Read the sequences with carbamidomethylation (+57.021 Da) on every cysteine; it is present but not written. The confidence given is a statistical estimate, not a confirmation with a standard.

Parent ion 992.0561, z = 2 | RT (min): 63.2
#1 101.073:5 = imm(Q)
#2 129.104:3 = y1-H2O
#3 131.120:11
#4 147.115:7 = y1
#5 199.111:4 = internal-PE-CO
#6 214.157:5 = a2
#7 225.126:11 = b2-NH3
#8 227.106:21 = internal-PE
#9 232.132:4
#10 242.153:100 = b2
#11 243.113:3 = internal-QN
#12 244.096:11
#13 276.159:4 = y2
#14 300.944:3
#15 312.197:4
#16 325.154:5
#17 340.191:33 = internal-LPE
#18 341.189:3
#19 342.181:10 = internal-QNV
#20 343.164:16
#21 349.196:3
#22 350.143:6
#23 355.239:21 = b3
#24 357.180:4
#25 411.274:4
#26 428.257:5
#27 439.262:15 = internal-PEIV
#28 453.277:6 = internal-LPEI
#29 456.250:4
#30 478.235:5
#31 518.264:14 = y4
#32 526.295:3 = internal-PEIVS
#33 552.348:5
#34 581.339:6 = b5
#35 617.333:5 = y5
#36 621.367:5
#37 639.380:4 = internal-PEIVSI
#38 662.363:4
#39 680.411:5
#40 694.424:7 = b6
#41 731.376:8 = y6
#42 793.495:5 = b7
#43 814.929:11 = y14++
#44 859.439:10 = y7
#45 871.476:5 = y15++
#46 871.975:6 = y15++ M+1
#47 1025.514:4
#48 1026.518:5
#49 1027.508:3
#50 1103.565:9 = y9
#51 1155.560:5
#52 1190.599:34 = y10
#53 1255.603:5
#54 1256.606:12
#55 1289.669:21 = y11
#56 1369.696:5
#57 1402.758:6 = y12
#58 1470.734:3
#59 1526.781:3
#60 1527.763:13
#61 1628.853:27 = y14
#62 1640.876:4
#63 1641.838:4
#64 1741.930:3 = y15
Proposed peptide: LQLPEIVSIMQNVNQEK
Reliability: highly likely, 90%
Modifications: none
Calculated mass: 1982.0507 Da
Bond coverage: 12 of 16
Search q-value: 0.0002

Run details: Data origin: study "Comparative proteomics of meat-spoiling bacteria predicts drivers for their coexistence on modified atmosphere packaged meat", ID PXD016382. Conditions of this sample: material: bacterial cells; medium: meat simulation medium; time: exponential growth phase. Proteins were subjected to digestion with trypsin. Instrument = Q Exactive HF-X; fragmentation = HCD.